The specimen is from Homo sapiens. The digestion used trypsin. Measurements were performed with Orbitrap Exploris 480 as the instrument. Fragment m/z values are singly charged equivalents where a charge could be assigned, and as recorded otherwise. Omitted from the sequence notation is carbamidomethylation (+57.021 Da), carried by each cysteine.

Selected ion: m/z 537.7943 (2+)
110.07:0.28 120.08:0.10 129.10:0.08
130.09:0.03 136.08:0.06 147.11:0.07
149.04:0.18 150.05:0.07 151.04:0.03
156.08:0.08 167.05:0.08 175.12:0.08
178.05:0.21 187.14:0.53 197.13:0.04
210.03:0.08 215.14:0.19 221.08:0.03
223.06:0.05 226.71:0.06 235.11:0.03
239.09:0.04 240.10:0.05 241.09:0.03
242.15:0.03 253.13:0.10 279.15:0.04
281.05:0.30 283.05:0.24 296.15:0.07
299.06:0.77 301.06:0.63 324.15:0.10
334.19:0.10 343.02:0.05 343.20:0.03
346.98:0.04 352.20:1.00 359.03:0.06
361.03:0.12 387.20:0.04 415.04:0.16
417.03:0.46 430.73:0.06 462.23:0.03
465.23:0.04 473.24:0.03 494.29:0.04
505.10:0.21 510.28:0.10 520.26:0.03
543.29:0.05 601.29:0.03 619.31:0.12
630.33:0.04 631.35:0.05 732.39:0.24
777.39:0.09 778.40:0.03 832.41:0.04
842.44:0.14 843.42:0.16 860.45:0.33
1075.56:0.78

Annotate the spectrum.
{"147.11": "y1 +K", "619.31": "y5", "732.39": "y6 +L", "860.45": "y7 +Q", "430.73": "y7++", "215.14": "b2 +TL", "343.20": "b3 +Q", "129.10": "y1-H2O", "130.09": "y1-NH3", "473.24": "y4-NH3", "601.29": "y5-H2O", "842.44": "y7-H2O", "843.42": "y7-NH3", "197.13": "b2-H2O", "187.14": "a2"}

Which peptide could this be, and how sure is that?
1. TLQLEQQSK (98%)

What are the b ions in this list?
b2 and b3.

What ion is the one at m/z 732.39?
At m/z 732.39 the ion is y6, which denotes the last 6 residues (LEQQSK), charge 1+.

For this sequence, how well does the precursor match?
The mass error is +2.2 ppm, as the calculated m/z is 537.7931.